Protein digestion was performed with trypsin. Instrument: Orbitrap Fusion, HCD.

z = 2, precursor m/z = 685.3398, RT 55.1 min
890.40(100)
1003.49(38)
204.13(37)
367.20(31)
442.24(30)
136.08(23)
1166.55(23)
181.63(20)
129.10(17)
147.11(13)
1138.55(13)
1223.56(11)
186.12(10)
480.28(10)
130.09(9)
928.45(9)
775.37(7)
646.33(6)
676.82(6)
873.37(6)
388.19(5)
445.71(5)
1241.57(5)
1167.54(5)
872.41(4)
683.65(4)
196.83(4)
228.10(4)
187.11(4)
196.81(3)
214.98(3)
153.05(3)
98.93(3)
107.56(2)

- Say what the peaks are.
  147.11 y1 +K | 204.13 y2 +G | 367.20 y3 +Y | 480.28 y4 +I | 928.45 y8 | 442.24 b4 | 646.33 b6 +GF | 775.37 b7 +E | 388.19 b7^2 | 890.40 b8 +D | 445.71 b8^2 | 1003.49 b9 +I | 1166.55 b10 +Y | 1223.56 b11 +G | 129.10 y1-18 | 130.09 y1-17 | 186.12 y2-18 | 187.11 y2-17 | 873.37 b8-17 | 1138.55 a10 | 676.82 prec-17^2 | 136.08 immonium Y

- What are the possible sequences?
  RVADGFEDIYGK
Posterior probability: 99%

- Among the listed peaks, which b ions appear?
  b4, b6, b7, b8, b9, b10 and b11.

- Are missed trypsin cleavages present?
  Missed cleavage count: 1; located after R1.

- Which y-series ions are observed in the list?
  y1, y2, y3, y4 and y8.

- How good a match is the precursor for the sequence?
  The calculated m/z is 685.3410, so the error is -1.7 ppm.